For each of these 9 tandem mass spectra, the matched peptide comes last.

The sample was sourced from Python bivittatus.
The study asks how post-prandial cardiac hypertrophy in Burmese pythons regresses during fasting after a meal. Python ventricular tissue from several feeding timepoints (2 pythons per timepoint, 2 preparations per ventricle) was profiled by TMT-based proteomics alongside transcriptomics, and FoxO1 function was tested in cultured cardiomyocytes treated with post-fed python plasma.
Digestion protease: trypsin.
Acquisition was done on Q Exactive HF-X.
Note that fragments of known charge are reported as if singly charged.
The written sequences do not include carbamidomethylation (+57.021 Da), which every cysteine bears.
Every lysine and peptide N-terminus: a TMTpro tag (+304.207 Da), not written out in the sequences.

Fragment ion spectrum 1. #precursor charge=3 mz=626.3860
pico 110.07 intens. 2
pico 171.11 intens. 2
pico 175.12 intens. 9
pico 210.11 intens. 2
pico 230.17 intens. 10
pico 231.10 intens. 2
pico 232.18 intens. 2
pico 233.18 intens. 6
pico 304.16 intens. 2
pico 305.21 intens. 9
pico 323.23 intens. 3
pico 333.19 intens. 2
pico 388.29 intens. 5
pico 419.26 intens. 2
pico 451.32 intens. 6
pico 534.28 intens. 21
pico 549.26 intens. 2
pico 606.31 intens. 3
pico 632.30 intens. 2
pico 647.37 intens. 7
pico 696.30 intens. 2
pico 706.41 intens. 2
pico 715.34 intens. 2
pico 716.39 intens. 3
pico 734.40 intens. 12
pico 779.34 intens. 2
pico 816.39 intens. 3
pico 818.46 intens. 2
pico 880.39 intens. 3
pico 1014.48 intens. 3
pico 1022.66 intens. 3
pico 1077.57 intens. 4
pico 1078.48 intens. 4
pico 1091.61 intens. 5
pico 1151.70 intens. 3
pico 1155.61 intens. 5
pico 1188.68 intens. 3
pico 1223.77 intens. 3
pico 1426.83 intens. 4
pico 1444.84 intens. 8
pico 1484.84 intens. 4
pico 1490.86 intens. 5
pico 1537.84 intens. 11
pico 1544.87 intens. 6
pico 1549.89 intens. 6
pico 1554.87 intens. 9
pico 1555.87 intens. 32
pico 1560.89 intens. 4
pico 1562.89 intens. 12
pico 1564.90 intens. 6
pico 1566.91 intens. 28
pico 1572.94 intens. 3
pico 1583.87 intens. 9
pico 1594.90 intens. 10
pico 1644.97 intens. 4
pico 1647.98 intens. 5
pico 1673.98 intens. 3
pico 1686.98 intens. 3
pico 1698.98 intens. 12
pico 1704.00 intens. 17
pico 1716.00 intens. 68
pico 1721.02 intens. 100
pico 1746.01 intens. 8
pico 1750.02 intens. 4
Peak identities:
451.32  y1
1022.66  b3
1151.70  b4
1426.83  b6
305.21  tag ion
Best match: RKEEFQK
Probability correct: 0.90
Modifications: only the fixed ones
Explained intensity: 5%

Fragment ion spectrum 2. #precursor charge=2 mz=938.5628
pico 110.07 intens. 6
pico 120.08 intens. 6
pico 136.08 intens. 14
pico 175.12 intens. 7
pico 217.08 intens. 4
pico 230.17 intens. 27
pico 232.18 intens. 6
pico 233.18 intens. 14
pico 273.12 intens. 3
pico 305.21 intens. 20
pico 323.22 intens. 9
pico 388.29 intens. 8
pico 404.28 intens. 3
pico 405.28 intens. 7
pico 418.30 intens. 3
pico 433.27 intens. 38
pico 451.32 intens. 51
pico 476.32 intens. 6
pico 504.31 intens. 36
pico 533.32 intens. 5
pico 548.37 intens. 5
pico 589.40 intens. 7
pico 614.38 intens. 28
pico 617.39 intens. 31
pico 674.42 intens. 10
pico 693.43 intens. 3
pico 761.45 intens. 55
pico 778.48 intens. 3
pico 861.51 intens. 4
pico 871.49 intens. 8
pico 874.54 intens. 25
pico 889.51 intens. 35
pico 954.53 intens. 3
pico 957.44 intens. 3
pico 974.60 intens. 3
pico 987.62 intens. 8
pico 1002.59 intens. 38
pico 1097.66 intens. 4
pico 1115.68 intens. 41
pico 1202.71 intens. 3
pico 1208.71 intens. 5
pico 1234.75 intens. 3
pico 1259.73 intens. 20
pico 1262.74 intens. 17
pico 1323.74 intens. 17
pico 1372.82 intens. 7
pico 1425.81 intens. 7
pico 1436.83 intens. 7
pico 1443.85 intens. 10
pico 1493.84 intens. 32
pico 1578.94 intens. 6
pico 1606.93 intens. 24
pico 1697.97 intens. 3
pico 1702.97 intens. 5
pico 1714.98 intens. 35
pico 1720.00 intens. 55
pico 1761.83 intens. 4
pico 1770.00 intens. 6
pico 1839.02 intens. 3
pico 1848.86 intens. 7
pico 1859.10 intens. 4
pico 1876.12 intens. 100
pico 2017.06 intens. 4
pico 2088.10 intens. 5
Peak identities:
451.32  y1
614.38  y2
874.54  y4
987.62  y5
1202.71  y7
1259.73  y8
1372.82  y9
1443.85  y10
433.27  b1
504.31  b2
617.39  b3
674.42  b4
761.45  b5
889.51  b6
1002.59  b7
1115.68  b8
1262.74  b9
1425.81  b10
871.49  b6-18
1097.66  b8-18
405.28  a1
476.32  a2
589.40  a3
861.51  a6
974.60  a7
1234.75  a9
1876.12  precursor
273.12  int GSQ
120.08  F immonium
136.08  Y immonium
305.21  tag ion
Best match: QAIGSQIIFYK
Probability correct: 0.99
Modifications: only the fixed ones
Explained intensity: 66%

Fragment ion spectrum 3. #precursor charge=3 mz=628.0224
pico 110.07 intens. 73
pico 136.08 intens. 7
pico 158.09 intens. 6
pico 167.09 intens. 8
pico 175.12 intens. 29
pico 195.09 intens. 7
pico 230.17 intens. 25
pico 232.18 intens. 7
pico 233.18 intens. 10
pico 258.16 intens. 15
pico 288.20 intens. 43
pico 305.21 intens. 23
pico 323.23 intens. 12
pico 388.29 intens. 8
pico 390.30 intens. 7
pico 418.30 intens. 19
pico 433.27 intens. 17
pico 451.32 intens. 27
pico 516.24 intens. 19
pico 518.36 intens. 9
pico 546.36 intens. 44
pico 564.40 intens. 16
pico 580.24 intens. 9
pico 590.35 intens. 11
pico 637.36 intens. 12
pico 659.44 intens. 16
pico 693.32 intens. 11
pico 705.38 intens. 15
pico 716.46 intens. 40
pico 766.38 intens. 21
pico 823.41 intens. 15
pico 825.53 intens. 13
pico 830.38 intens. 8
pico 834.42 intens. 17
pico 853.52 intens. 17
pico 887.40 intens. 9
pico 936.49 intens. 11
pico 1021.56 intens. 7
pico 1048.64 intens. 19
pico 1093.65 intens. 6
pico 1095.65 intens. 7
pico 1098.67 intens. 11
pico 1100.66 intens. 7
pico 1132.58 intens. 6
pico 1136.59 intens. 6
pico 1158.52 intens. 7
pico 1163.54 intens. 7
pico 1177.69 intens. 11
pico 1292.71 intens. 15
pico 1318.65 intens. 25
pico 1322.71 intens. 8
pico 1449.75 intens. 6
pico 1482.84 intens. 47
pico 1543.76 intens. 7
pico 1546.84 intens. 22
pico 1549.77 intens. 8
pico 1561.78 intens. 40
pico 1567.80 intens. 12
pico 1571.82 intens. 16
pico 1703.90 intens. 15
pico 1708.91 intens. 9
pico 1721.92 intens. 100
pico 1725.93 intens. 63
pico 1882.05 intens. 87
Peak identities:
451.32  y1
564.40  y2
1048.64  y6
1177.69  y7
1292.71  y8
418.30  b1
590.35  b3
705.38  b4
834.42  b5
1318.65  b9
390.30  a1
1882.05  precursor
305.21  tag ion
Best match: LGDDEVRNDLK
Probability correct: 0.90
Modifications: only the fixed ones
Explained intensity: 24%

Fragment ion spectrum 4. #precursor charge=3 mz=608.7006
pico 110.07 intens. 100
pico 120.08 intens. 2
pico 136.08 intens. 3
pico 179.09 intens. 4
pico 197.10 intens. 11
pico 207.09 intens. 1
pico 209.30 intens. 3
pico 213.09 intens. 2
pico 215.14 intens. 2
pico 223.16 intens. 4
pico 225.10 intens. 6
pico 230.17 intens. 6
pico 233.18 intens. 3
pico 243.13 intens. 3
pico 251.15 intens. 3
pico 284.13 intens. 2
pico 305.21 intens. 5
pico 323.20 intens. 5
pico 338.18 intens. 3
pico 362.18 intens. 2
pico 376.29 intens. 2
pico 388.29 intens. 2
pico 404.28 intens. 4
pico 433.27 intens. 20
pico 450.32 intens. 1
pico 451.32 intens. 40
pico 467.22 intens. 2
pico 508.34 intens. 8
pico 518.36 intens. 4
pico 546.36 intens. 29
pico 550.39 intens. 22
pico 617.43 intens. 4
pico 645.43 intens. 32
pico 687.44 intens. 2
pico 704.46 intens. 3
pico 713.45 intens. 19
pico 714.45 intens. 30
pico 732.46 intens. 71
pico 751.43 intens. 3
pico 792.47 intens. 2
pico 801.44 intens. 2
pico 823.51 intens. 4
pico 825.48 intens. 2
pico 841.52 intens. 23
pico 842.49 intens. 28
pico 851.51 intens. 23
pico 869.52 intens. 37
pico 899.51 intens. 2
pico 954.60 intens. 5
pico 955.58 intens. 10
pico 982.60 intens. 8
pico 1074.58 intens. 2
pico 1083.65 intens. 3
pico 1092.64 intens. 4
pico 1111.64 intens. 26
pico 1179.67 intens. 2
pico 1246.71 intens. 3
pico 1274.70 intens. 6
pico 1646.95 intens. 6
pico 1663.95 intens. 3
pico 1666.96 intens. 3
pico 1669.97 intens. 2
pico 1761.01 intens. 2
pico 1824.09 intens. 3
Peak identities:
451.32  y1
550.39  y2
713.45  y3
842.49  y4
955.58  y5
1092.64  y6
1179.67  y7
433.27  b1
546.36  b2
645.43  b3
732.46  b4
869.52  b5
982.60  b6
1111.64  b7
1274.70  b8
714.45  b4-18
851.51  b5-18
518.36  a2
617.43  a3
704.46  a4
841.52  a5
954.60  a6
1083.65  a7
1246.71  a8
1824.09  precursor
197.10  int SH-28
207.09  int SH-18
215.14  int IE-28
223.16  int HI-28
225.10  int SH
243.13  int IE
251.15  int HI
338.18  int SHI
467.22  int SHIE
110.07  H immonium
136.08  Y immonium
305.21  tag ion
Best match: QLVSHIEYVK
Probability correct: 0.99
Modifications: only the fixed ones
Explained intensity: 88%

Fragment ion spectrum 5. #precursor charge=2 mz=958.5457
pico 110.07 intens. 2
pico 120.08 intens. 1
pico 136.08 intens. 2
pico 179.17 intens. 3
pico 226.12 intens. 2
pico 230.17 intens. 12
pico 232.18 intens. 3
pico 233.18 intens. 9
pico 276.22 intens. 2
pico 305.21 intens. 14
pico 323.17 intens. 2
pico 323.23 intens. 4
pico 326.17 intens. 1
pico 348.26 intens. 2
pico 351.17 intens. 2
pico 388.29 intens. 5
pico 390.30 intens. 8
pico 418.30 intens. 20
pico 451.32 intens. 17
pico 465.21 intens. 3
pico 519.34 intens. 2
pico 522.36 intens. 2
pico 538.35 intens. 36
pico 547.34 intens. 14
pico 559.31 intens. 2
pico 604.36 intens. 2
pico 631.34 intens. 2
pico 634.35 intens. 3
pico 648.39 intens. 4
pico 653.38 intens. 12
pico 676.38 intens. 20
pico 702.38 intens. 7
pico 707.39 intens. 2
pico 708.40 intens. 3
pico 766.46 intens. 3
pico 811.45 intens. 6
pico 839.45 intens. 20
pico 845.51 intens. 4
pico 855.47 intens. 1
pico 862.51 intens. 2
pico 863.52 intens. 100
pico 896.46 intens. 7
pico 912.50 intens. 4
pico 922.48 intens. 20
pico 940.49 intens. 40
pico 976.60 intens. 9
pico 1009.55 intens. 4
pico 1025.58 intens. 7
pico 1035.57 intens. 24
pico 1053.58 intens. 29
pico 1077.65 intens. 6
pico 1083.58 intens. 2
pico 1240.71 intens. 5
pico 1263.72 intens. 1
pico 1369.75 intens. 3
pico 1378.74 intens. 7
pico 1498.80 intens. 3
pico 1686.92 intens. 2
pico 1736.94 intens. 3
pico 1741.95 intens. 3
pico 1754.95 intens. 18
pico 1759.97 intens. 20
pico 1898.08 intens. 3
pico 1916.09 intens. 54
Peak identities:
451.32  y1
538.35  y2
653.38  y3
766.46  y4
863.52  y5
976.60  y6
1077.65  y7
1240.71  y8
1369.75  y9
1498.80  y10
418.30  b1
547.34  b2
676.38  b3
839.45  b4
940.49  b5
1053.58  b6
1263.72  b8
1378.74  b9
845.51  y5-18
922.48  b5-18
1035.57  b6-18
390.30  a1
519.34  a2
648.39  a3
811.45  a4
912.50  a5
1025.58  a6
1916.09  precursor
326.17  int PLD
136.08  Y immonium
305.21  tag ion
Best match: LEEYTIPLDSK
Probability correct: 0.99
Modifications: only the fixed ones
Explained intensity: 78%

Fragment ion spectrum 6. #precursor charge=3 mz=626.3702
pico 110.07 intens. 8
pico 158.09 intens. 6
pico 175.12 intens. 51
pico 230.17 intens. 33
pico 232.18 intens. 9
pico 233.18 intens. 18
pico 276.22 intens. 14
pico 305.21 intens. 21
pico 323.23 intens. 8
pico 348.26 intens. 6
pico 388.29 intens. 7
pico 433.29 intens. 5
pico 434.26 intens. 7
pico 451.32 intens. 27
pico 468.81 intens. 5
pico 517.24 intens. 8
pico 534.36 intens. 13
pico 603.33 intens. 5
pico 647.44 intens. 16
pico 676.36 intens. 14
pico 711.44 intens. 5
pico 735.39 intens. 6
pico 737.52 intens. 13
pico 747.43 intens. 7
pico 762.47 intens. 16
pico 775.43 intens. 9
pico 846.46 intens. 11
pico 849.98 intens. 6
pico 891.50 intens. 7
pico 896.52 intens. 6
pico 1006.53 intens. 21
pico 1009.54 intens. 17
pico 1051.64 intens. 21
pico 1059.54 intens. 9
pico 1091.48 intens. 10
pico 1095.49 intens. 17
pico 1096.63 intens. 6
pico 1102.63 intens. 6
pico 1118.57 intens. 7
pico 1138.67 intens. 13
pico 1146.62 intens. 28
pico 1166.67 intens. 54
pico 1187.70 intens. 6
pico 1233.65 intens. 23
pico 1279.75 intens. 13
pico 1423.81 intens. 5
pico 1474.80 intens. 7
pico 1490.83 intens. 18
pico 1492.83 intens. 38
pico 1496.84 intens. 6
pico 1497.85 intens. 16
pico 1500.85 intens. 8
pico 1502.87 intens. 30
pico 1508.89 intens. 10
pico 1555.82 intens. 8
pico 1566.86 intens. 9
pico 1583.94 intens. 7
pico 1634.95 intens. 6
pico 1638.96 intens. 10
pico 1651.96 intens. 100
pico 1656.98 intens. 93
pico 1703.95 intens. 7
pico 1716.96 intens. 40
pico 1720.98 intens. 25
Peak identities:
451.32  y1
711.44  y3
737.52  b1
433.29  b2^2
468.81  b3^2
1051.64  b4
1166.67  b5
1279.75  b6
534.36  y2-64
647.44  y3-64
762.47  y4-64
1138.67  a5
305.21  tag ion
Best match: KQADDLM(+15.99)K
Probability correct: 0.90
Modifications: oxidation on M7
Explained intensity: 21%

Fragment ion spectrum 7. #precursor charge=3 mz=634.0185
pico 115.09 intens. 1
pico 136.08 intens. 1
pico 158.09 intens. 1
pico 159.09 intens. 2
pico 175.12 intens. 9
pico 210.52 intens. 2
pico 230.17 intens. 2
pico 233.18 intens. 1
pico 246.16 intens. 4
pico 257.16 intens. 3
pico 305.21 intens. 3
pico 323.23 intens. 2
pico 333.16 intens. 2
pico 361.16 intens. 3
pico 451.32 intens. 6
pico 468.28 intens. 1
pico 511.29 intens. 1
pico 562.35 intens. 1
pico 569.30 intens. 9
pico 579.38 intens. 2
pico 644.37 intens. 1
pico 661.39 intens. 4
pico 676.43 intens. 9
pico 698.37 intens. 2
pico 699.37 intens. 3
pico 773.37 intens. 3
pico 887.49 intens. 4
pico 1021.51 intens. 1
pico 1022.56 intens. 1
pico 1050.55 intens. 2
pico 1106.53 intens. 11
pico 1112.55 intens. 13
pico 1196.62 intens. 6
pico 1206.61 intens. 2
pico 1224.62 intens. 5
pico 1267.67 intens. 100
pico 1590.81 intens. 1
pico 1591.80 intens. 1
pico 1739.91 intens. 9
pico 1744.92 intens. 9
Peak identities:
451.32  y1
579.38  y2
676.43  y3
661.39  b3
887.49  b5
1050.55  b6
1224.62  b8
562.35  y2-17
644.37  b3-17
1206.61  b8-18
1022.56  a6
1196.62  a8
136.08  Y immonium
305.21  tag ion
Best match: RAEPEYSSPQK
Probability correct: 0.99
Modifications: only the fixed ones
Explained intensity: 19%

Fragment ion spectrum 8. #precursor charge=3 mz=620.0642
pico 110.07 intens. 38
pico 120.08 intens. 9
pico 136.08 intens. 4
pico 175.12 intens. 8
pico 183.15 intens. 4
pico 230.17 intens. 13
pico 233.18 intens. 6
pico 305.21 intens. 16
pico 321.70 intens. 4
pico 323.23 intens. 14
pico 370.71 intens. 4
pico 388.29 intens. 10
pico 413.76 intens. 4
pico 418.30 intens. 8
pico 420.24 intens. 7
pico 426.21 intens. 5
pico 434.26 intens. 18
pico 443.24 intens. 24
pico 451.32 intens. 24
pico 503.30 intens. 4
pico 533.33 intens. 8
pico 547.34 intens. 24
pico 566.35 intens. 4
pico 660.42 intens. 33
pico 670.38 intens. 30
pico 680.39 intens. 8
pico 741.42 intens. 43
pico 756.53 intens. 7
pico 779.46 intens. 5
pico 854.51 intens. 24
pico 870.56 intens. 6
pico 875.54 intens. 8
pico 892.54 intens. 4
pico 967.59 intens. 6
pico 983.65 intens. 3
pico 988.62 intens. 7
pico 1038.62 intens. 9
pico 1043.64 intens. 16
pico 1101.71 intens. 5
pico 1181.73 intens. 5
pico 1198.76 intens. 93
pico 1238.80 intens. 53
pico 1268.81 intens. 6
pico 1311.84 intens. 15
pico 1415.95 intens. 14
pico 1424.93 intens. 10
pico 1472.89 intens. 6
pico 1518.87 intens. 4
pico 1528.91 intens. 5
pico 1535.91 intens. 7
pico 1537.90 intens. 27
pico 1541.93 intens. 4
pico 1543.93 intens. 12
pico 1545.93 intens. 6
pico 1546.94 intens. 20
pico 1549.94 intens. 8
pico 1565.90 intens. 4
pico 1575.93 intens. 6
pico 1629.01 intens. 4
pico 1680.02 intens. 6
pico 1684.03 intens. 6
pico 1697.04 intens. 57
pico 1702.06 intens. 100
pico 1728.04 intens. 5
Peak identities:
175.12  y1
443.24  y4
875.54  y5
988.62  y6
1101.71  y7
1198.76  y8
1311.84  y9
1424.93  y10
434.26  b1
547.34  b2
660.42  b3
870.56  b5
983.65  b6
1415.95  b7
426.21  y4-17
1181.73  y8-17
756.53  int PLLK
305.21  tag ion
Best match: ELLPLLKPNGR
Probability correct: 0.99
Modifications: only the fixed ones
Explained intensity: 32%

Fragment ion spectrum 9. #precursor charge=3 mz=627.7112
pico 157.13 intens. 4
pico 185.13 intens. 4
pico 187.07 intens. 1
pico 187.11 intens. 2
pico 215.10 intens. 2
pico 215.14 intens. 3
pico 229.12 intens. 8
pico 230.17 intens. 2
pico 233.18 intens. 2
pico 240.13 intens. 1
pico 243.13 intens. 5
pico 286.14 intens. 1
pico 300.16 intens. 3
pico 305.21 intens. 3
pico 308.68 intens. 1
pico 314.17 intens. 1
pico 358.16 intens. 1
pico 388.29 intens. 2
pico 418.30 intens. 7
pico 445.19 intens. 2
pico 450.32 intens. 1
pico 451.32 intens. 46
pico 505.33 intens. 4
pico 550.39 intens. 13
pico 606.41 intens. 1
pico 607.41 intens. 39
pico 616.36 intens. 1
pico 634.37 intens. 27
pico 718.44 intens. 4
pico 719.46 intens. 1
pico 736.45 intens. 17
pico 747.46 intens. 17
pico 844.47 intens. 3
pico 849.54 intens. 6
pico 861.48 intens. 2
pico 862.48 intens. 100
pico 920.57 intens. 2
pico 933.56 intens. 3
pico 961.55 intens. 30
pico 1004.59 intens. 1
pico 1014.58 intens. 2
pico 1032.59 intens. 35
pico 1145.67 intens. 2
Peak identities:
451.32  y1
550.39  y2
607.41  y3
736.45  y4
849.54  y5
920.57  y6
418.30  b1
505.33  b2
634.37  b3
747.46  b4
862.48  b5
961.55  b6
1032.59  b7
1145.67  b8
718.44  y4-18
616.36  b3-18
844.47  b5-18
1014.58  b7-18
933.56  a6
1004.59  a7
157.13  int AL-28
185.13  int AL
187.07  int EG
187.11  int DV-28
215.10  int DV
215.14  int EI-28
229.12  int ID
243.13  int EI
286.14  int DVA
300.16  int LEG
314.17  int ALE
358.16  int EID
445.19  int SEID
305.21  tag ion
Best match: LSEIDVALEGVK
Probability correct: 0.99
Modifications: only the fixed ones
Explained intensity: 97%